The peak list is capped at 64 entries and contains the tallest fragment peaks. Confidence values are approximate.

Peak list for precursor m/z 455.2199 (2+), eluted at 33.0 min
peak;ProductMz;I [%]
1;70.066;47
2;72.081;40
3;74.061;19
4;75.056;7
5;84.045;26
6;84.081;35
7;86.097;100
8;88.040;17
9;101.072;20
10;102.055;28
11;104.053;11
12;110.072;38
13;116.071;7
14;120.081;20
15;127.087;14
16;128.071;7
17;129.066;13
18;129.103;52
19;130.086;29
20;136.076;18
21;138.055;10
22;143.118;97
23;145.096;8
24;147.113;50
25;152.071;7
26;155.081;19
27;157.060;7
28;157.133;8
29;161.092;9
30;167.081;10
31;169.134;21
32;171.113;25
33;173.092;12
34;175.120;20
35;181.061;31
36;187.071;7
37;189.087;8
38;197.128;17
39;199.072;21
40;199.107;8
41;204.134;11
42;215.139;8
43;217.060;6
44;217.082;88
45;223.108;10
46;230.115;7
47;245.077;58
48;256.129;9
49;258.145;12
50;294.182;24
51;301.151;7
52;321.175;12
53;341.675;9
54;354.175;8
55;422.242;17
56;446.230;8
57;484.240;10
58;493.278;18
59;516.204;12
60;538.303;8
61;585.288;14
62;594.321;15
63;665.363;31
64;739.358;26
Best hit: DEATAGAFK [99%]
Mods: none | Molecular formula: C39H60N10O15 | Calculated mass: 908.4240 Da | Bonds covered: 6 of 8 | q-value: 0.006 | From protein: Nuclear Pore complex Protein (npp-9, Q86G90) | Species: Caenorhabditis elegans
Fragment ions: 147.113 y1, 294.182 y2, 422.242 y4, 493.278 y5, 594.321 y6, 665.363 y7, 245.077 b2, 129.103 y1-H2O, 130.086 y1-NH3, 88.040 a1, 217.082 a2, 230.115 TAG internal, 301.151 ATAG internal, 74.061 imm. T, 84.045 imm. E-H2O, 84.081 imm. K-NH3, 102.055 imm. E, 120.081 imm. F

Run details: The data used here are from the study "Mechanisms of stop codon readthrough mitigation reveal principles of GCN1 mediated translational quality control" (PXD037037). Organisms in this study: Caenorhabditis elegans and Homo sapiens. The digest was prepared with trypsin. The instrument in this experiment was Q Exactive HF; ions were fragmented by HCD.